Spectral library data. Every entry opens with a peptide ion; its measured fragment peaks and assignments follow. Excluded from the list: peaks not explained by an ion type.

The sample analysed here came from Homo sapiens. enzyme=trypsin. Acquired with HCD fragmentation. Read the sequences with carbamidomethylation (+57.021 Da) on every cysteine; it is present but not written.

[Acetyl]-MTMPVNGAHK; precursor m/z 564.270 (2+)
110.071  3 (imm(H)), 129.102  4 (y1-H2O), 130.086  2 (y1-NH3), 146.063  5 (a1), 147.113  4 (y1), 169.133  4 (int. PV-CO), 174.058  6 (b1), 197.128  2 (int. PV),
205.100  12 (int. TM-CO), 229.100  1 (int. MP), 233.095  4 (int. TM), 247.110  1 (a2), 257.095  21 (b2-H2O), 266.161  5 (y2-H2O), 275.106  46 (b2), 284.171  11 (y2),
311.170  1 (int. PVN), 355.208  1 (y3), 361.700  23 (y7^2), 368.192  1 (int. PVNG), 378.150  1 (a3), 380.167  2 (int. NGAH), 388.135  4 (b3-H2O), 406.145  1 (b3),
412.230  4 (y4), 427.222  4 (y8^2), 439.230  3 (int. PVNGA), 509.248  2 (y5-NH3), 526.273  13 (y5), 576.289  12 (int. PVNGAH), 625.341  6 (y6), 722.393  100 (y7),
853.435  8 (y8), 954.480  7 (y9)
Confidence in the match: very strong

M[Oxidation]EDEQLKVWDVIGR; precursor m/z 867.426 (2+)
232.140  21 (y2), 249.091  11 (a2), 277.085  16 (b2), 373.137  17 (int. DEQ), 392.112  20 (b3), 444.294  26 (y4), 521.162  22 (b4), 559.328  17 (y5),
649.219  31 (b5), 729.399  38 (y12^2), 745.397  58 (y6), 835.428  100 (p-CH4SO^2), 844.471  62 (y7), 972.554  42 (y8), 989.469  12 (b8)
Confidence in the match: very strong

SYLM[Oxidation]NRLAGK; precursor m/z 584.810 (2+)
129.102  10 (y1-H2O), 130.086  9 (y1-NH3), 136.075  15 (imm(Y)), 147.112  18 (y1), 186.124  5 (y2-H2O), 204.134  31 (y2), 223.107  100 (a2), 251.102  45 (b2),
275.171  13 (y3), 364.187  12 (b3), 391.188  5 (b6^2), 403.225  5 (y7^2), 427.764  13 (y8-CH4SO^2), 459.762  36 (y8^2), 541.296  11 (y9^2), 552.810  53 (p-CH4SO^2),
575.810  5 (p-H2O^2), 576.306  8 (p-NH3^2), 641.374  4 (y6-NH3), 658.401  17 (y6), 805.434  28 (y7), 854.520  23 (y8-CH4SO), 918.518  35 (y8)
Confidence in the match: very strong

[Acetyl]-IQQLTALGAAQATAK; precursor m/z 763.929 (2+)
101.071  18 (imm(Q)), 128.107  60 (a1), 129.102  27 (y1-H2O), 130.086  17 (y1-NH3), 147.112  28 (y1), 218.151  9 (y2), 256.165  21 (a2), 266.151  25 (b2-H2O),
284.161  72 (b2), 301.189  11 (y3-H2O), 384.224  9 (a3), 390.238  11 (y4), 394.209  8 (b3-H2O), 395.196  11 (b3-NH3), 412.219  70 (b3), 525.307  15 (b4),
589.332  11 (y6), 608.341  14 (b5-H2O), 609.321  6 (b5-NH3), 613.340  13 (y13-H2O^2), 660.368  7 (y7), 679.372  15 (b6-H2O), 717.390  60 (y8), 830.468  34 (y9),
901.510  54 (y10), 984.552  6 (y11-H2O), 1002.557  100 (y11), 1097.638  9 (y12-H2O), 1115.639  51 (y12), 1225.693  10 (y13-H2O), 1226.678  18 (y13-NH3), 1243.705  49 (y13)
Confidence in the match: very strong

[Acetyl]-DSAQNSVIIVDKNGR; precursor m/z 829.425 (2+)
101.070  7 (imm(Q)), 217.081  16 (a2), 227.066  24 (b2-H2O), 243.108  6 (int. QN), 245.076  27 (b2), 298.102  29 (b3-H2O), 316.114  23 (b3), 346.183  11 (y3),
444.174  30 (b4), 474.281  18 (y4), 550.830  11 (y10^2), 558.222  22 (b5), 589.312  20 (y5), 627.242  22 (b6-H2O), 628.232  12 (b6-NH3), 645.249  34 (b6),
663.372  7 (y12-NH3^2), 671.886  7 (y12^2), 688.374  46 (y6), 726.306  24 (b7-H2O), 750.917  8 (y14^2), 751.426  10 (y14^2 M+1), 801.461  75 (y7), 820.438  22 (p-H2O^2),
820.917  46 (p-NH3^2), 914.541  100 (y8), 1013.609  37 (y9), 1100.639  43 (y10), 1214.686  63 (y11)
Confidence in the match: very strong